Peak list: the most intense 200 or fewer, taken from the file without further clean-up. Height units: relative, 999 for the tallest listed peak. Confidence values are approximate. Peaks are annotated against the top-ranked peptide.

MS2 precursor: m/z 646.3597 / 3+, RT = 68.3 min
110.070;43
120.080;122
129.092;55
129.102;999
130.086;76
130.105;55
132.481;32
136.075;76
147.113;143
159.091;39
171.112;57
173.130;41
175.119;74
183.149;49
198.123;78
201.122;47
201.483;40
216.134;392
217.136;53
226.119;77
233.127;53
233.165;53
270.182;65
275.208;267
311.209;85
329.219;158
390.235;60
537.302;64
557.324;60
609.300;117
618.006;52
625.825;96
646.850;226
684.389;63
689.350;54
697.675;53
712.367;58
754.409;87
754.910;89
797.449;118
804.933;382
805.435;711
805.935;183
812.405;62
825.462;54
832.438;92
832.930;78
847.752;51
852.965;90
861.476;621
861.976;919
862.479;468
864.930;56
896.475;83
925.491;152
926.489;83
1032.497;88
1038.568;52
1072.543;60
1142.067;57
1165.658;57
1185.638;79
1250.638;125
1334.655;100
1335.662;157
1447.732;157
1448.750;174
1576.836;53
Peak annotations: [(147.113, "y1+"), (275.208, "y2+"), (390.235, "y3+"), (537.302, "y4+"), (797.449, "y6+"), (754.409, "y12++"), (804.933, "y13++"), (861.476, "y14++"), (216.134, "b2+"), (329.219, "b3+"), (129.102, "y1-H2O+"), (130.086, "y1-NH3+"), (852.965, "y14-NH3++"), (198.123, "b2-H2O+"), (311.209, "b3-H2O+"), (557.324, "int. ITWR"), (120.080, "immonium F"), (159.091, "immonium W"), (130.105, "y1-H2O+ isotope"), (217.136, "b2+ isotope"), (754.910, "y12++ isotope"), (805.435, "y13++ isotope"), (805.935, "y13++ 2nd isotope"), (861.976, "y14++ isotope"), (862.479, "y14++ 2nd isotope")]
Leading candidate: SKITWRPGVDIFFDKK (99%)
Modifications: none | Molecular formula: C92H141N23O23 | Error: +0.1 ppm | Explained intensity: 65% | Backbone bonds with an ion: 8 of 15 | Neutral mass: 1936.057 Da

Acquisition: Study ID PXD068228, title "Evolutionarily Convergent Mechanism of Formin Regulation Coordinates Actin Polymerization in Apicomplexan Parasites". The sample was obtained from Toxoplasma gondii ME49. The sample: strain: ME49; extract: in-gel tryptic digest. enzyme=trypsin. Mass spectrometer: Orbitrap Eclipse.